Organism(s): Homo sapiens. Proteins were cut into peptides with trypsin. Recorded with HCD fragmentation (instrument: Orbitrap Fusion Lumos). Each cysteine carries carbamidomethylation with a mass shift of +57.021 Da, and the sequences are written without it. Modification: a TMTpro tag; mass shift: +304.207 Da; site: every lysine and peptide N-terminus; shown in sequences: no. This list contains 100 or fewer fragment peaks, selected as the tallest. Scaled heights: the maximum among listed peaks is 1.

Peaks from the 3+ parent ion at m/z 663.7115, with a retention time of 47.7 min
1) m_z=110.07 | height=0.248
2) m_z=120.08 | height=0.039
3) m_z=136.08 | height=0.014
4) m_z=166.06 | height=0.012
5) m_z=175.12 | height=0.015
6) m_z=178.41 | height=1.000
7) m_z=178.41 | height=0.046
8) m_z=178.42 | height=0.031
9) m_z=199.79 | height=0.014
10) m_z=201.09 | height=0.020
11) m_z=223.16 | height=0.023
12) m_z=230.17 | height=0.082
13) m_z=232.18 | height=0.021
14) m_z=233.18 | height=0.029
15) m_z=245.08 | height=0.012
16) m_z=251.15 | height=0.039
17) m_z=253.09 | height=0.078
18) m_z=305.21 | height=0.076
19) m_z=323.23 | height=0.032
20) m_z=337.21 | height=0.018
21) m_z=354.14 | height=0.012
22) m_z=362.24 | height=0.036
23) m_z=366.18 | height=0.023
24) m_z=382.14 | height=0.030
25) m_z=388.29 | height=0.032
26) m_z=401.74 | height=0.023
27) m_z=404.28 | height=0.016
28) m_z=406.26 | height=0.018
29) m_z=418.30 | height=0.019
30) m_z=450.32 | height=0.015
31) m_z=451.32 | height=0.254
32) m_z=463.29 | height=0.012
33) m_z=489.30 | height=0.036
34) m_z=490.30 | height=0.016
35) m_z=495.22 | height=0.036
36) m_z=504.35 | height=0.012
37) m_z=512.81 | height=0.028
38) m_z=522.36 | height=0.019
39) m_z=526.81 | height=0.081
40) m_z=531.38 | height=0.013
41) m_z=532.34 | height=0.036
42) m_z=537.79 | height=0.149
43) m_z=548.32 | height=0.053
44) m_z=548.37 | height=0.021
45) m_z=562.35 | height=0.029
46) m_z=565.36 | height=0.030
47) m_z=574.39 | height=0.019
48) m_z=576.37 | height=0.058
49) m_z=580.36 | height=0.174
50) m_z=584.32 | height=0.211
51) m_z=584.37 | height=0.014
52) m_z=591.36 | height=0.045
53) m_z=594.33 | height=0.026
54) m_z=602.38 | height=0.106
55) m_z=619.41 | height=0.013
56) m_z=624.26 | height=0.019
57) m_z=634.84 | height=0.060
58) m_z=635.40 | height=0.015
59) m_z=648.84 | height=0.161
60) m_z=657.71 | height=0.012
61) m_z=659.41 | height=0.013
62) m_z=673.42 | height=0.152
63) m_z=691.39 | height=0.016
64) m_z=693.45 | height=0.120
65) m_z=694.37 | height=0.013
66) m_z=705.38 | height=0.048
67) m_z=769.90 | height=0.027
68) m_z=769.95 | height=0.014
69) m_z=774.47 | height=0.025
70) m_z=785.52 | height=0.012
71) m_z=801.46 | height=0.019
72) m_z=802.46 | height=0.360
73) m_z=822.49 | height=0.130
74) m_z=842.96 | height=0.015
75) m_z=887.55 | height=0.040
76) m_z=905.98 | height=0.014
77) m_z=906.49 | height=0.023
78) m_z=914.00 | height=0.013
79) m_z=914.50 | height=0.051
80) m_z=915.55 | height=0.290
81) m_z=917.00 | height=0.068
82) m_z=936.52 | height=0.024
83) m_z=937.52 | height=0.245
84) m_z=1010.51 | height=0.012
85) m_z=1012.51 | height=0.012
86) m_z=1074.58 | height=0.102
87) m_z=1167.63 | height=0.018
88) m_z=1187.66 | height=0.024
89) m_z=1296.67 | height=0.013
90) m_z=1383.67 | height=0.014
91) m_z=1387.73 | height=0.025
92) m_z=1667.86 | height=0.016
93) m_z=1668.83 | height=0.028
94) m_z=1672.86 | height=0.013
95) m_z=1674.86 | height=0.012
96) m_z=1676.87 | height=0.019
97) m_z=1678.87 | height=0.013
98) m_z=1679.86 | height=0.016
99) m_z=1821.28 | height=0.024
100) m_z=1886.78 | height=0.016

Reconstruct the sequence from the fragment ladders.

Precursor m/z 663.7115, charge 3+, neutral mass 1988.113 Da.

y ladder (C-terminus first), start = water + proton (19.018):
y1 451.32: +432.30 = K(+304.21)
y2 580.36: +129.04 = E
y3 693.45: +113.09 = L/I
y4 822.49: +129.04 = E
y5 937.52: +115.03 = D
y6 1074.58: +137.06 = H
y7 1187.66: +113.08 = L/I
y9 1387.73: +200.07 = a gap that could be A + E
The last y ion falls 601.39 short of MH+, which corresponds to a gap that this step does not resolve

b ladder from the N-terminus, baseline proton = 1.007:
b2 489.30: +488.29 = a gap that could be P + S, after taking off the terminal +304.21
b3 602.38: +113.08 = L/I
b4 673.42: +71.04 = A
b5 802.46: +129.04 = E
b6 915.55: +113.09 = L/I
b8 1167.63: +252.08 = a gap that could be D + H
b9 1296.67: +129.04 = E
Step from the final b ion to the whole peptide (MH+ - H2O): 674.44 = a gap that this step does not resolve

These steps get as far as [488.29]LAELHDELEK, leaving the gaps open. L stands for leucine or isoleucine, which have the same mass.

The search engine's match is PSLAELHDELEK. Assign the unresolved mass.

Gap 488.29 -> [+304.2071]-PS (488.292)
Calculated mass 1988.108 Da; observed 1988.113 Da.

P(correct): 99%
Annotation: 110.07 imm(H); 201.09 internal AE; 223.16 internal LH-CO; 245.08 internal DE; 251.15 internal LH; 253.09 internal HD; 305.21 whole tag; 366.18 internal LHD; 382.14 internal HDE; 451.32 y1; 489.30 b2; 495.22 internal ELHD; 526.81 b7++; 537.79 y6++; 562.35 y2-H2O; 574.39 a3; 580.36 y2; 584.32 b8++; 584.37 b3-H2O; 594.33 y7++; 602.38 b3; 648.84 b9++; 657.71 precursor-H2O+++; 673.42 b4; 693.45 y3; 694.37 y9++; 705.38 b10++; 769.90 b11++; 774.47 a5; 802.46 b5; 822.49 y4; 887.55 a6; 915.55 b6; 937.52 y5; 1074.58 y6; 1167.63 b8; 1187.66 y7; 1296.67 b9; 1387.73 y9